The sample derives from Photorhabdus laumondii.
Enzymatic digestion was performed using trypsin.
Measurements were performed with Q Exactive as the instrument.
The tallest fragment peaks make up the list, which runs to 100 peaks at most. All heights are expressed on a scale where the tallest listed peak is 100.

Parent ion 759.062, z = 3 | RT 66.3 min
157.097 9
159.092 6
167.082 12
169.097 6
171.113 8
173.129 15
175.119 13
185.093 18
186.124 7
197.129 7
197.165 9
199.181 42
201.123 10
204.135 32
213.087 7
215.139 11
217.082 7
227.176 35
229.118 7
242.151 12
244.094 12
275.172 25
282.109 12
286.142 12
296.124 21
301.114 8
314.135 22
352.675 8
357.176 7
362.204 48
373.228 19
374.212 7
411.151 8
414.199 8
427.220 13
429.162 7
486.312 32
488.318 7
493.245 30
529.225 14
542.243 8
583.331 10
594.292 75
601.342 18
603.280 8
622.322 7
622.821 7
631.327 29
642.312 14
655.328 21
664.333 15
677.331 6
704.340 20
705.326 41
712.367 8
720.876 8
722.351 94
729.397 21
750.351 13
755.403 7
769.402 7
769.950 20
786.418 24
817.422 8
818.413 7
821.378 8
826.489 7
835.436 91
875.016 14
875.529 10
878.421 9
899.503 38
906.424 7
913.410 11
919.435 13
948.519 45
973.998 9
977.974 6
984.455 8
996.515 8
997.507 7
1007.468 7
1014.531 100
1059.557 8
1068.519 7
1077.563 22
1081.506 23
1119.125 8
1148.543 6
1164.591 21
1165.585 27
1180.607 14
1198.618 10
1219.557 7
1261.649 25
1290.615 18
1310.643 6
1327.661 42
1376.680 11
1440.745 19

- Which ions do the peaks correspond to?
  y_2 +GK 204.14, y_3 +A 275.17, y_4 +S 362.20, y_5 +M 493.25, y_6 +T 594.29, y_7 +Q 722.35, y_8 +L 835.44, y_9 +L 948.52, y_10 +E 1077.56, y_11 +S 1164.59, y_12 +P 1261.65, y_12²⁺ 631.33, y_13 +D 1376.68, b_3 +KMI 373.23, b_4 +L 486.31, b_5 +D 601.34, b_6 +Q 729.40, b_7 +G 786.42, b_8 +I 899.50, b_9 +D 1014.53, b_11 +PS 1198.62, b_12 +E 1327.66, b_12²⁺ 664.33, b_13 +L 1440.75, b_13²⁺ 720.88, y_2-H2O 186.12, y_7-H2O 704.34, y_7-NH3 705.33, y_7-H2O²⁺ 352.68, y_8-H2O 817.42, y_8-NH3 818.41, y_10-H2O 1059.56, y_12-H2O²⁺ 622.32, y_12-NH3²⁺ 622.82, b_5-H2O 583.33, b_6-NH3 712.37, b_9-H2O 996.52, b_9-NH3 997.51, b_11-H2O 1180.61, b_12-NH3 1310.64, b_12-H2O²⁺ 655.33, int(PS-CO) 157.10, int(PS-H2O) 167.08, int(GI) 171.11, int(PS) 185.09, int(IL-CO) 199.18, int(LD-CO) 201.12, int(DP) 213.09, int(SE) 217.08, int(IL) 227.18, int(LD) 229.12, int(LQ) 242.15, int(DQ) 244.09, int(GID) 286.14, int(PSE-H2O) 296.12, int(DQG) 301.11, int(PSE) 314.14, int(LDQ) 357.18, int(LDQG) 414.20, int(PSEL) 427.22, int(DPSE) 429.16, y_11+i 1165.59

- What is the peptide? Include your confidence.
  KMILDQGIDPSELLQTMSAGK
Confidence: very high

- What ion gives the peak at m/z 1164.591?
  m/z 1164.591 represents y_11, namely the last 11 residues (SELLQTMSAGK), charge 1+.

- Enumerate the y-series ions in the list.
  y2, y3, y4, y5, y6, y7, y8, y9, y10, y11, y12 and y13.

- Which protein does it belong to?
  DNA-binding protein (GPY51_17440, A0A6L9JMI1), residues 62 to 82.

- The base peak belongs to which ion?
  mz=1014.531; ion=b_9; description=the first 9 residues (KMILDQGID), charge 1+